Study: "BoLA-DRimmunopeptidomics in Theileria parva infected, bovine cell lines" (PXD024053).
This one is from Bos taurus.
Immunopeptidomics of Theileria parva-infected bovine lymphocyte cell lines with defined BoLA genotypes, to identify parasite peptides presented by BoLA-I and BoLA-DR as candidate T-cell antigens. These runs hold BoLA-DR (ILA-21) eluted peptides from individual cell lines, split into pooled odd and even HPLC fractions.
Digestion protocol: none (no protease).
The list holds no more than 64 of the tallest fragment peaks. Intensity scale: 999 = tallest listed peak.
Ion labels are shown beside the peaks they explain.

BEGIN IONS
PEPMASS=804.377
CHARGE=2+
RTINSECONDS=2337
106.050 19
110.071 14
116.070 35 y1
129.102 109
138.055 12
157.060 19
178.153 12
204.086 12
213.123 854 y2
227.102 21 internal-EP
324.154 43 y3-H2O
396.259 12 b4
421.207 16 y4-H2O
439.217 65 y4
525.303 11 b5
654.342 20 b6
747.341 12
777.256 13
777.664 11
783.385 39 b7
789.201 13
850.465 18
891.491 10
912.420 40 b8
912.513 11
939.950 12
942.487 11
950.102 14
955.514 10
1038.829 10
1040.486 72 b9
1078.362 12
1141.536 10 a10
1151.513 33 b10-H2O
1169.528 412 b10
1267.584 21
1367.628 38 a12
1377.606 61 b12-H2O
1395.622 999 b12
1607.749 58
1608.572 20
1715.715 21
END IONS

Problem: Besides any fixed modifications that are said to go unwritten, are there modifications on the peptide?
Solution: No, none to report.

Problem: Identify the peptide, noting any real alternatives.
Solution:
- GPKIEEEEQEPEPP, 99%